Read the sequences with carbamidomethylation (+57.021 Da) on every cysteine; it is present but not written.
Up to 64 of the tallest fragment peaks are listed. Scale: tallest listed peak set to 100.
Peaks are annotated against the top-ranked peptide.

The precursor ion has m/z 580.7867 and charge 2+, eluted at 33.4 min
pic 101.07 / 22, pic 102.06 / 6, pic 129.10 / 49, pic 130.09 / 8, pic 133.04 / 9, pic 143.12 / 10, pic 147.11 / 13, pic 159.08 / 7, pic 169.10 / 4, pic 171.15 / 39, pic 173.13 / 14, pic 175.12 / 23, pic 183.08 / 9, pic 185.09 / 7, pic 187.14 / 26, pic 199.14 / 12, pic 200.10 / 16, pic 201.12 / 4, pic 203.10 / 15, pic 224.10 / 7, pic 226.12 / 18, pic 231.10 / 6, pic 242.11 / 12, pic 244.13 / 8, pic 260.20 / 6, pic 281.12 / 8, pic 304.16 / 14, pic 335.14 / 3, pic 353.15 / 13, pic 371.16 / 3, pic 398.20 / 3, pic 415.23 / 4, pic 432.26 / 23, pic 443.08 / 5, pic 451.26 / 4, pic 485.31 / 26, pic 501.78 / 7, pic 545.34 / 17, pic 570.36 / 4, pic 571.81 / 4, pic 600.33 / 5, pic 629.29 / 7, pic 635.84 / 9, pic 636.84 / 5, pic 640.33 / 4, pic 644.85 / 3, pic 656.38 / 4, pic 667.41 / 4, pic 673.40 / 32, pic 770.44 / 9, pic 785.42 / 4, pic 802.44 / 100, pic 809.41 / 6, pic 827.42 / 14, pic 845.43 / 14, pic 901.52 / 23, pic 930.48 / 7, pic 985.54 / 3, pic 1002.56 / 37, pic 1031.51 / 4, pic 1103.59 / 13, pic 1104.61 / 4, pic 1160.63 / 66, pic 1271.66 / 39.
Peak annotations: 147.11 = y1+, 260.20 = y2+, 485.31 = y4+, 600.33 = y5+, 770.44 = y7+, 930.48 = y8+, 231.10 = b2+, 129.10 = y1-H2O+, 130.09 = y1-NH3+, 203.10 = a2+, 101.07 = imm Q, 102.06 = imm E, 133.04 = imm C(cam)
First choice: TECGIDPQLK, highly likely, 90%
Elemental formula: C48H81N13O18S
Matched intensity: 20%
Bonds covered: 6 of 9
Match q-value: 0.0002
Measured neutral mass: 1159.559 Da

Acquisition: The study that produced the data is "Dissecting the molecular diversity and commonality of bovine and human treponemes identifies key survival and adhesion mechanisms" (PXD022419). Experimental condition: material: cell pellet. Cleaved with trypsin. Data acquired on Q Exactive.